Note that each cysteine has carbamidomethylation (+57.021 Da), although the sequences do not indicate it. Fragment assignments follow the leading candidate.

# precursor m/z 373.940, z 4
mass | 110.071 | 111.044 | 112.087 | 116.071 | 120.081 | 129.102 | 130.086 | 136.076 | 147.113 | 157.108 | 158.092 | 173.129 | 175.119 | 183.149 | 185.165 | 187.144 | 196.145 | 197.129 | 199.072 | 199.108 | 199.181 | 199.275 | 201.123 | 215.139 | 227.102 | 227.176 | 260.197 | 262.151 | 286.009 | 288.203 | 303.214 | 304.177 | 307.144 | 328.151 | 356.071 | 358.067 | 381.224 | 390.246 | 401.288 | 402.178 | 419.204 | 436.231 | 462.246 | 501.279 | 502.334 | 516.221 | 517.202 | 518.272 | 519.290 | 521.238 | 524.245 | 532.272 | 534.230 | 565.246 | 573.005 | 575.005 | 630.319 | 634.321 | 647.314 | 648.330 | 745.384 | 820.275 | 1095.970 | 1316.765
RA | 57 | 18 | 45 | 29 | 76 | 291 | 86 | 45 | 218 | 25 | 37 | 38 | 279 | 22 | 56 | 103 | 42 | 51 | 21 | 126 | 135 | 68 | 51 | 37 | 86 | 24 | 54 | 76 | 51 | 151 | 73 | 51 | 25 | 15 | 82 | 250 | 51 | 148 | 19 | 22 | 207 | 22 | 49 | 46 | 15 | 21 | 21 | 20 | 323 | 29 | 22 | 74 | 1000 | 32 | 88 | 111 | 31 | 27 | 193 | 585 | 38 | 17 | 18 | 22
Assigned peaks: 112.087 [immonium R-NH3] | 120.081 [immonium F] | 157.108 [y1-H2O] | 158.092 [y1-NH3] | 175.119 [y1] | 187.144 [int. LT-CO] | 197.129 [int. LT-H2O] | 199.108 [int. TP] | 215.139 [int. LT] | 227.102 [int. PE] | 303.214 [y2] | 304.177 [b2] | 328.151 [int. TPE] | 390.246 [y3] | 402.178 [b3-NH3] | 419.204 [b3] | 501.279 [y4-H2O] | 516.221 [b4-H2O] | 517.202 [b4-NH3] | 519.290 [y4] | 534.230 [b4] | 630.319 [y5-H2O] | 647.314 [b5] | 648.330 [y5] | 745.384 [y6]
Possible identities:
1. RFDDLTPEESKR (confidence 99%)
Cleavages seen: 10 of 11; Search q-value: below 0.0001; From protein: Reticulocalbin-3 (G4V611); Taxon: Schistosoma mansoni; Measured neutral mass: 1491.731 Da

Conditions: Species: Schistosoma mansoni. Conditions of this sample: material: esophageal fragment; time: adult, 45 days after mouse infection. Proteins were cut into peptides with trypsin.